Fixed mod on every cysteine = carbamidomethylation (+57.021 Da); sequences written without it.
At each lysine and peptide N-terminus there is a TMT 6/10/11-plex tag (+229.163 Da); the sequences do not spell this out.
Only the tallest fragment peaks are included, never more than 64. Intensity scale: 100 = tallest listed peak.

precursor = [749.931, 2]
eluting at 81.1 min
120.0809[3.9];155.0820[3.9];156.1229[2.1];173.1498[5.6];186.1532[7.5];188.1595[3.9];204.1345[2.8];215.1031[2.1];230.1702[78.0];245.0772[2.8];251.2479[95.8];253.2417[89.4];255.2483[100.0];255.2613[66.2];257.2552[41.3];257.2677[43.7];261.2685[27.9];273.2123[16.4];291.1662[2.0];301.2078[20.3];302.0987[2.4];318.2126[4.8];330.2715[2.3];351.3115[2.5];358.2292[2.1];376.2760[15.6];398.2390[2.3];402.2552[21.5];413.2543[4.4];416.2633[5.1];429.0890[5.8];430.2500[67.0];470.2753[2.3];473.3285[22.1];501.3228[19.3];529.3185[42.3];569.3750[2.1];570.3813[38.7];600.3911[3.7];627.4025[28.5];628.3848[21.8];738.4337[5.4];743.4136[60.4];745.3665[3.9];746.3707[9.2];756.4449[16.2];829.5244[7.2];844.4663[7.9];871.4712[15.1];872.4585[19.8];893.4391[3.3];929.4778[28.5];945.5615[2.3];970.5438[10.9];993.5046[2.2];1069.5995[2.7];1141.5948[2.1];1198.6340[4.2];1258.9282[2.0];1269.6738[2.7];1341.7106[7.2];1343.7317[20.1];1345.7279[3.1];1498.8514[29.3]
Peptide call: AEVVDEGPPK [0.99]
Chemical formula: C61[13C]8H113N13[15N]2O21; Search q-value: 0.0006; Measured neutral mass: 1497.847 Da; Residues the ladder does not order: none
Fragment ions: 230.17 [cleaved tag]; 273.21 [a1]; 301.21 [b1]; 302.10 [DEG internal]; 376.28 [y1]; 402.26 [a2]; 430.25 [b2]; 473.33 [y2]; 501.32 [a3]; 529.32 [b3]; 570.38 [y3]; 600.39 [a4]; 627.40 [y4]; 628.38 [b4]; 738.43 [y5-H2O]; 743.41 [b5]; 756.44 [y5]; 844.47 [a6]; 871.47 [y6]; 872.46 [b6]; 929.48 [b7]; 970.54 [y7]; 1069.60 [y8]; 1498.85 [p]

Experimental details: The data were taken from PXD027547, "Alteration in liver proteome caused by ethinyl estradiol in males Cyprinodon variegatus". The biological source of the sample is Cyprinodon variegatus. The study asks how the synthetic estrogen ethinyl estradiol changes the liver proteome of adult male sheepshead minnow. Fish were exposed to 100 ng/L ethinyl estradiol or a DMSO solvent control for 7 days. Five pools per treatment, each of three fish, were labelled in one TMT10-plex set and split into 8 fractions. Experimental condition: run type: fraction series; material: liver; sex: male; TMT mix: 5 ethinyl estradiol 100 ng/L pools and 5 solvent control (DMSO) pools; time: 7 days exposure. The protein sample was treated with trypsin for digestion. The instrument in this experiment was LTQ Orbitrap Elite.